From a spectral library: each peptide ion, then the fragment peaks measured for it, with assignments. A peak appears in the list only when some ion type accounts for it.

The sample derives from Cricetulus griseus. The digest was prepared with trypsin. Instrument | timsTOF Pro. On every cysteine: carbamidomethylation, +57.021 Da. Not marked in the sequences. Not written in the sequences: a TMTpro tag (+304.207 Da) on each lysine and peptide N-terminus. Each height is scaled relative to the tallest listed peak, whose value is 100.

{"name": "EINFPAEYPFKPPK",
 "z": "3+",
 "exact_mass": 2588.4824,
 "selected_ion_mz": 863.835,
 "peak_mz": [120.079, 451.317, 548.376, 645.422, 742.957, 780.451, 808.450, 891.521, 905.504, 964.516, 976.541, 1077.722, 1105.596, 1917.071, 1945.069, 2589.486],
 "height": [10, 1, 3, 24, 3, 2, 11, 1, 2, 1, 3, 1, 5, 4, 24, 100],
 "annotation": ["immonium F", "y1+", "y2+", "y3+", "y7++", "a4+", "b4+", "y10++", "b5+", "b11-NH3++", "b6+", "y4+", "b7+", "a11+", "b11+", "prec+"]}
Probability: 0.99

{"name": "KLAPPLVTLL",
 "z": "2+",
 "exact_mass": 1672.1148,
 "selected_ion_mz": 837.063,
 "peak_mz": [621.396, 752.491, 850.600, 921.634, 1018.701, 1299.907, 1327.899, 1410.936, 1428.938, 1514.024, 1524.007, 1542.025],
 "height": [5, 17, 6, 99, 20, 10, 100, 77, 95, 14, 21, 20],
 "annotation": ["internal PPLVTL", "y7+", "b2+", "b3+", "b4+", "a7+", "b7+", "b8-H2O+", "b8+", "a9+", "b9-H2O+", "b9+"]}
Probability: 0.98